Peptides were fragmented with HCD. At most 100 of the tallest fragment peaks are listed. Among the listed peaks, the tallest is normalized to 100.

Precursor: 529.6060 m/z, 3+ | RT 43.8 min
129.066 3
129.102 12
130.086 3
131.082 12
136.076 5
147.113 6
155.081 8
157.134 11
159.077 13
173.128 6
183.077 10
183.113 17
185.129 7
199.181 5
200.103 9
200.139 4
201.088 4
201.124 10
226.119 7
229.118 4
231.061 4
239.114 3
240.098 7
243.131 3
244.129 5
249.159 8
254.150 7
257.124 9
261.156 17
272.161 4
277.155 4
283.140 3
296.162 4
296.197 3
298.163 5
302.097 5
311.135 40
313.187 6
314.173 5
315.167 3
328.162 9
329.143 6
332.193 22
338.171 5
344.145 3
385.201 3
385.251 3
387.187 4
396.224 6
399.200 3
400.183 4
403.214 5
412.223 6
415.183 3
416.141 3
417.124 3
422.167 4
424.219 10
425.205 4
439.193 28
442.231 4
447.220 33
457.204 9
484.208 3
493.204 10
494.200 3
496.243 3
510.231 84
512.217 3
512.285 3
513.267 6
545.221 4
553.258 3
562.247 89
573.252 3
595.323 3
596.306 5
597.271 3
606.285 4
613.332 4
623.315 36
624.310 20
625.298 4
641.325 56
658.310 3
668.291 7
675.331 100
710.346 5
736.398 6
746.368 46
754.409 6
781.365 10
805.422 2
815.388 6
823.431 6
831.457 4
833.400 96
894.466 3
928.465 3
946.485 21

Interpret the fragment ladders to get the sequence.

The precursor's neutral mass is 1585.796 Da, given m/z 529.6060 and charge 3+.

We read the y series from the C-terminus, starting from water plus a proton (19.018):
y1 147.113: +128.095 = K
y2 261.156: +114.043 = N
y3 332.193: +71.037 = A
y4 447.220: +115.027 = D
y5 562.247: +115.027 = D
y6 675.331: +113.084 = L/I
y7 746.368: +71.037 = A
y8 833.400: +87.032 = S
y9 946.485: +113.085 = L/I
How far from the last y ion to MH+? 640.32 = residues not identified by this step

b series | from N-terminus | start H+ (1.007):
b2 201.088: +200.081 = possibly A + E
b3 329.143: +128.055 = Q
b4 457.204: +128.061 = Q
b6 641.325: +184.121 = possibly A + L/I
b7 754.409: +113.084 = L/I

Putting the steps together: [gap 200.081]QQ[gap 184.121]LSALDDANK. This is not a full sequence. L = Leu or Ile.

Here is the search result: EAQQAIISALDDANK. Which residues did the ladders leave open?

- EA: calculated 200.080, observed 200.081
- AI: calculated 184.121, observed 184.121
Peptide mass: 1585.795 Da (calculated).

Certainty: very strong, 99%
Fragment matches:
147.113	y1+
261.156	y2+
131.082	y2++
332.193	y3+
447.220	y4+
562.247	y5+
675.331	y6+
338.171	y6++
746.368	y7+
833.400	y8+
946.485	y9+
201.088	b2+
329.143	b3+
457.204	b4+
641.325	b6+
754.409	b7+
129.102	y1-H2O+
130.086	y1-NH3+
244.129	y2-NH3+
315.167	y3-NH3+
545.221	y5-NH3+
658.310	y6-NH3+
815.388	y8-H2O+
928.465	y9-H2O+
183.077	b2-H2O+
311.135	b3-H2O+
439.193	b4-H2O+
510.231	b5-H2O+
623.315	b6-H2O+
736.398	b7-H2O+
823.431	b8-H2O+
894.466	b9-H2O+
613.332	a6+
157.134	int. AI-CO
159.077	int. SA
173.128	int. IS-CO
183.113	int. IS-H2O
185.129	int. AI
200.103	int. AQ
201.124	int. IS
229.118	int. LD
231.061	int. DD
254.150	int. ISA-H2O
257.124	int. QQ
272.161	int. ISA
302.097	int. DDA
313.187	int. QAI
328.162	int. AQQ
344.145	int. LDD
387.187	int. SALD
399.200	int. AQQA
415.183	int. ALDD
416.141	int. DDAN